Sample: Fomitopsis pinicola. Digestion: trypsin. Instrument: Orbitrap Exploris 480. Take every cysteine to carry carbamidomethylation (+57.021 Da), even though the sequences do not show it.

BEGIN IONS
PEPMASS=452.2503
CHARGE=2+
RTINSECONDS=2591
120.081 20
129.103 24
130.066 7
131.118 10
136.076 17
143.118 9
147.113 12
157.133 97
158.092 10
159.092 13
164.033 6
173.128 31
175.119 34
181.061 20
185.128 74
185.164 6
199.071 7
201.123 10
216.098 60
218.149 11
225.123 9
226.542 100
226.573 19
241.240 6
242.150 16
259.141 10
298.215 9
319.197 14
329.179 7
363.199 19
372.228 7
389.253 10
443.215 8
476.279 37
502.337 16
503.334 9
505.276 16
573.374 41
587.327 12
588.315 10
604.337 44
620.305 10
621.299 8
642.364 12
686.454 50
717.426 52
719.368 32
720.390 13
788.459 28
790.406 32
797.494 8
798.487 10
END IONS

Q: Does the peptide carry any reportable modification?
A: No, there is none to report.

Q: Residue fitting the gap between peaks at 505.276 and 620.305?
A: Spacing 115.029 -> aspartate (D), residue mass 115.027.

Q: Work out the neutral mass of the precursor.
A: By the relation M = (m/z − 1.00728) × 2, M is 902.486 Da.

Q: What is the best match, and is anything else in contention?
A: IAVDWTAK - firm

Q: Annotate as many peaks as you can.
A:
  147.113 y1
  218.149 y2
  319.197 y3
  505.276 y4
  620.305 y5
  719.368 y6
  790.406 y7
  185.128 b2
  129.103 y1-H2O
  201.123 y2-NH3
  157.133 a2
  159.092 immonium W
Probable second peptide in the scan: SQLAILTR [z=2] - y1 175.119, b2 216.098, b3 329.179, y3 389.253, y4 502.337, y5 573.374, y6 686.454